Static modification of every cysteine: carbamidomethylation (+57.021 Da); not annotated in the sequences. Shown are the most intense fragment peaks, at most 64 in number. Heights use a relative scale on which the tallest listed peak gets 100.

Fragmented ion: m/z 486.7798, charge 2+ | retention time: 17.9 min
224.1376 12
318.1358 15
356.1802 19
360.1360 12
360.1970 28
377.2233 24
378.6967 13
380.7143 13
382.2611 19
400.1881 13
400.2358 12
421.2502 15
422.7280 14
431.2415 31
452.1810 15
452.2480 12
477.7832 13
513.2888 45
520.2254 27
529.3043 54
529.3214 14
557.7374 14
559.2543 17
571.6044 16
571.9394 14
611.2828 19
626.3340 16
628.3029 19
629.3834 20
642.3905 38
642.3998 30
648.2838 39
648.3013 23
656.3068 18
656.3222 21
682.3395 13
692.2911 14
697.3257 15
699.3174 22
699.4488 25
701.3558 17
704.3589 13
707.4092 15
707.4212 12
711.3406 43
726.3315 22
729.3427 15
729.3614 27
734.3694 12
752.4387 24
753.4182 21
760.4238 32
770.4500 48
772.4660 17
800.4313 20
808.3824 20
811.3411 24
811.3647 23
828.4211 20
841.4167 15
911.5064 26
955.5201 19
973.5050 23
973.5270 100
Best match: TTQLERPK [0.90]
PTMs: none
Monoisotopic mass: 971.5400 Da
Intensity explained: 15%
Cleavages seen: 3 of 7
Observed mass: 971.545 Da
Interpreted peaks:
224.1376 12 ?
318.1358 15 ?
356.1802 19 ?
360.1360 12 ?
360.1970 28 ?
377.2233 24 y6-NH3++
378.6967 13 ?
380.7143 13 ?
382.2611 19 ?
400.1881 13 ?
400.2358 12 ?
421.2502 15 ?
422.7280 14 ?
431.2415 31 ?
452.1810 15 ?
452.2480 12 ?
477.7832 13 ?
513.2888 45 ?
520.2254 27 ?
529.3043 54 y4
529.3214 14 ?
557.7374 14 ?
559.2543 17 ?
571.6044 16 ?
571.9394 14 ?
611.2828 19 ?
626.3340 16 ?
628.3029 19 ?
629.3834 20 ?
642.3905 38 y5
642.3998 30 ?
648.2838 39 ?
648.3013 23 ?
656.3068 18 ?
656.3222 21 ?
682.3395 13 ?
692.2911 14 ?
697.3257 15 ?
699.3174 22 ?
699.4488 25 ?
701.3558 17 ?
704.3589 13 ?
707.4092 15 ?
707.4212 12 ?
711.3406 43 ?
726.3315 22 ?
729.3427 15 ?
729.3614 27 ?
734.3694 12 ?
752.4387 24 y6-H2O
753.4182 21 y6-NH3
760.4238 32 ?
770.4500 48 y6
772.4660 17 ?
800.4313 20 ?
808.3824 20 ?
811.3411 24 ?
811.3647 23 ?
828.4211 20 ?
841.4167 15 ?
911.5064 26 ?
955.5201 19 ?
973.5050 23 ?
973.5270 100 ?

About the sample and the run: The sample was sourced from Chryseobacterium nematophagum. Sample details: material: culture supernatant (secreted proteins); genotype: wild type; time: overnight culture; extract: TCA precipitation. Peptides were generated by digestion with trypsin. Measured on timsTOF HT.